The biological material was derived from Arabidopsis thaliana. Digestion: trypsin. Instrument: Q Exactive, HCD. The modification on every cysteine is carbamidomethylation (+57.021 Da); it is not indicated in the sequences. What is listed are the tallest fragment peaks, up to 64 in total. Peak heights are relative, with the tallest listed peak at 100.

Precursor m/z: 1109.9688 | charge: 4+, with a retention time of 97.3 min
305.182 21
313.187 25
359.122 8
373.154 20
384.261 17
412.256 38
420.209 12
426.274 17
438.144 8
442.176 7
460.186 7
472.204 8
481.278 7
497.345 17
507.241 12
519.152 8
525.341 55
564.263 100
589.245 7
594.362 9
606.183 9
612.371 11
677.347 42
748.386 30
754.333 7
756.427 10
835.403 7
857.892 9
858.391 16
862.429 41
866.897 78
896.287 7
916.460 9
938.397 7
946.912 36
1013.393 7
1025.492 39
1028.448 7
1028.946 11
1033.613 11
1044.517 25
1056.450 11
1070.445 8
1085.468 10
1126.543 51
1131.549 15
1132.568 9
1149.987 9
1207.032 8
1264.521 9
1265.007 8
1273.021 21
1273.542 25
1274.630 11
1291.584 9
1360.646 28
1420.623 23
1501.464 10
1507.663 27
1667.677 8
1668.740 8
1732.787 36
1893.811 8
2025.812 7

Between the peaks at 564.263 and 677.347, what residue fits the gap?
The gap comes to 113.084. The residue that fits is leucine or isoleucine (L/I), residue mass 113.084.

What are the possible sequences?
VGVGVISGSCQSCESCDQDLENYCPQM(+15.99)SFTYNAIGSDGTK
Assignment confidence: 0.99
Not ruled out: none in contention

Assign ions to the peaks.
y3: 305.182
y4: 420.209
y5: 507.241
y6: 564.263
y7: 677.347
y8: 748.386
y9: 862.429
y10: 1025.492
y11: 1126.543
y13: 1360.646
y16: 1732.787
y16²⁺: 866.897
y17²⁺: 946.912
y18²⁺: 1028.448
y19²⁺: 1085.468
y20²⁺: 1149.987
b4: 313.187
b5: 412.256
b6: 525.341
b7: 612.371
b9: 756.427
b10: 916.460
b11: 1044.517
b12: 1131.549
b13: 1291.584
b14: 1420.623
b15: 1507.663
b16: 1667.677
b19: 2025.812
y16-H2O²⁺: 857.892
y16-NH3²⁺: 858.391
y17-NH3²⁺: 938.397
b7-H2O: 594.362
a5: 384.261
a6: 497.345
internal-DQD: 359.122
internal-PQM(+15.99): 373.154
internal-NYC: 438.144
internal-PQM(+15.99)S: 460.186
internal-DQDL: 472.204
internal-CDQD: 519.152
y18²⁺ iso1: 1028.946

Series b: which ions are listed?
b4, b5, b6, b7, b9, b10, b11, b12, b13, b14, b15, b16 and b19.